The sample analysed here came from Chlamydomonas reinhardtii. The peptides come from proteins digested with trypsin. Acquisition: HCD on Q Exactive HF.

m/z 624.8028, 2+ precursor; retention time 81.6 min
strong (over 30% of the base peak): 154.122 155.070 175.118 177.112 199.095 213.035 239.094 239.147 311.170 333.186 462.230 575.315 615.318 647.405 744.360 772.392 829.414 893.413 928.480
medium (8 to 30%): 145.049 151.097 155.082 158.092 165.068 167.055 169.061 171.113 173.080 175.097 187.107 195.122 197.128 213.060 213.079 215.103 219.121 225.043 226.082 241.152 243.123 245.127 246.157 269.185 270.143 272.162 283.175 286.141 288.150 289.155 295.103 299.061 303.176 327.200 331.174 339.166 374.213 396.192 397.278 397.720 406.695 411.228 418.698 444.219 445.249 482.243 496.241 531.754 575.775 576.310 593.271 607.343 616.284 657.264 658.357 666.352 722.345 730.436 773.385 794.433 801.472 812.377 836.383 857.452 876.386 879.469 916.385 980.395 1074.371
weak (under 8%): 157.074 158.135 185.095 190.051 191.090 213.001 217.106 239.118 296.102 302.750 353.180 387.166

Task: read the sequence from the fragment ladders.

Taking the precursor at m/z 624.8028 with its charge of 2+, we get a neutral mass of 1247.591 Da.

y ladder from the C-terminus, baseline water + proton = 19.018:
y1 175.118: +156.100 = R
y2 246.157: +71.039 = A
y3 333.186: +87.029 = S
y4 462.230: +129.044 = E
y5 575.315: +113.085 = L/I
y6 722.345: +147.030 = M(+15.99)
y7 836.383: +114.038 = N
y8 893.413: +57.030 = G
Difference between MH+ and the last y ion: 355.19 = a stretch of undetermined residues

Sequence with mass gaps: [gap 355.19]GNM[Oxidation]LESAR. L is written for L/I.

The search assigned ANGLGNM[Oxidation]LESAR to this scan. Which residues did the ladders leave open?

355.19 Da is ANGL, whose residues add up to 355.186.
Its calculated mass is 1247.593 Da, and the precursor gives 1247.591.

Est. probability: 99%
Ions assigned: a2 = 158.09 | b2-17 = 169.06 | y1 = 175.12 | b3-17 = 226.08 | y2 = 246.16 | y3 = 333.19 | b4-17 = 339.17 | b5-17 = 396.19 | y7(2+) = 418.70 | y4-18 = 444.22 | y4 = 462.23 | y5 = 575.32 | precursor-17(2+) = 616.28 | b7-17 = 657.26 | y6 = 722.35 | y7-64 = 772.39 | y8-64 = 829.41 | y7 = 836.38 | y8-17 = 876.39 | y8 = 893.41